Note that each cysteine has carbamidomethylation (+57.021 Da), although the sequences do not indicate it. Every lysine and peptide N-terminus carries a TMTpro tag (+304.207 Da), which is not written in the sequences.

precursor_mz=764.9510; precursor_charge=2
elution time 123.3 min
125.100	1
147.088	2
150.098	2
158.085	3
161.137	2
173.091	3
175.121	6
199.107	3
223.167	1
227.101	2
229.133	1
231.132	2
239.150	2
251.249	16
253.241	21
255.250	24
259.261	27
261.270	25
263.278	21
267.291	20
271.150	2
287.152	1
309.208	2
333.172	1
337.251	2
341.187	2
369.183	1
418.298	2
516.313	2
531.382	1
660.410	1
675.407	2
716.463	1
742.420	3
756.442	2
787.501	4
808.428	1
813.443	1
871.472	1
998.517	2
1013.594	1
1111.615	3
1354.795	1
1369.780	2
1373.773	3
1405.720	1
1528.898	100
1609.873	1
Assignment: ILQGAPEILDR
Probability correct: 90%
Could also be: none
Molecular formula: C62[13C]7H118N16[15N]2O20; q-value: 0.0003; Precursor neutral mass: 1527.887 Da
Fragment ions: 175.12 y1, 418.30 b1, 516.31 y4, 531.38 b2, 716.46 b4, 742.42 y6, 756.44 prec-NH3 2+, 787.50 b5, 813.44 y7, 998.52 y9, 1013.59 b7, 1111.62 y10, 1354.80 b10, 1528.90 prec

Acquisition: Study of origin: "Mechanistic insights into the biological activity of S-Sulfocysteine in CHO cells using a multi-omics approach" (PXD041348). The sample was taken from Cricetulus griseus. Experimental condition: run type: fraction series; strain: CHO-K1 GS; material: cells; extract: tryptic peptides, high pH reversed-phase fraction; fraction: fraction 2. enzyme=trypsin. Measurements were performed with timsTOF Pro as the instrument.